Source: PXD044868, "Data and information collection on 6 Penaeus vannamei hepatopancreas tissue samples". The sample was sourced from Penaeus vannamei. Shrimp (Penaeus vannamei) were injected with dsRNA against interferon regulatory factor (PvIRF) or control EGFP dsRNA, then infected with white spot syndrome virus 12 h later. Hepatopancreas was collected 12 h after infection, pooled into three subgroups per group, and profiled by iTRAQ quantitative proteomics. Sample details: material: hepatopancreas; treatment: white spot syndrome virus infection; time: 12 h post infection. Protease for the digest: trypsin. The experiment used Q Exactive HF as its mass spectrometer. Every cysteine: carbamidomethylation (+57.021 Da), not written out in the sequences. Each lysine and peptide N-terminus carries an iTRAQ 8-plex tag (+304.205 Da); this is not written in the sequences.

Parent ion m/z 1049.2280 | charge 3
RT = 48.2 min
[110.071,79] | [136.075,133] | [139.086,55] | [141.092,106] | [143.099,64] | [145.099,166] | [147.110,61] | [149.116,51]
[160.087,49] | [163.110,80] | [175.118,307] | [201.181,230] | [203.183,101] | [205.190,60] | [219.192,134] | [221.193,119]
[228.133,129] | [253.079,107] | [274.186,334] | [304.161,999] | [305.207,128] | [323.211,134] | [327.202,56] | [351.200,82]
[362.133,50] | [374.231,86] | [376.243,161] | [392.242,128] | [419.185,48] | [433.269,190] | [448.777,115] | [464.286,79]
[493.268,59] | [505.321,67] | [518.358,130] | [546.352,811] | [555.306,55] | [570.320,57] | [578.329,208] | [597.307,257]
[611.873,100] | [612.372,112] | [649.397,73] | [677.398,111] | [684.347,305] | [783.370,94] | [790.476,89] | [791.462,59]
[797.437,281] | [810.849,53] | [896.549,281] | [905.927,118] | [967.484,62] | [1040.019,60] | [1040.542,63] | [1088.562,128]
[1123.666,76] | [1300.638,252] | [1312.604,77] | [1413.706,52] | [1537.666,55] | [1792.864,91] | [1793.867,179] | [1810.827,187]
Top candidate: AGIPPGVINVLPGTGSVCGQAIADHADVR
P(correct): 0.90
Theoretical neutral mass: 3144.6657 Da; Matched intensity: 45%; Source protein: 10-formyltetrahydrofolate dehydrogenase (C7M84_014802, A0A3R7PD39); Organism: Penaeus vannamei; Neutral mass: 3144.662 Da
Matched peaks:
* 110.071 = Imm-H
* 175.118 = y1
* 274.186 = y2
* 327.202 = int. VIN
* 351.200 = int. PPGV
* 376.243 = b1
* 433.269 = b2
* 464.286 = int. PPGVI
* 518.358 = a3
* 546.352 = b3
* 578.329 = int. PPGVIN
* 597.307 = y5
* 783.370 = y7
* 896.549 = b7
* 905.927 = y18++
* 967.484 = y9
* 1123.666 = b9
* 1300.638 = y26++
* 1312.604 = y12
* 1792.864 = y18-H2O
* 1793.867 = y18-H2O iso1
* 1810.827 = y18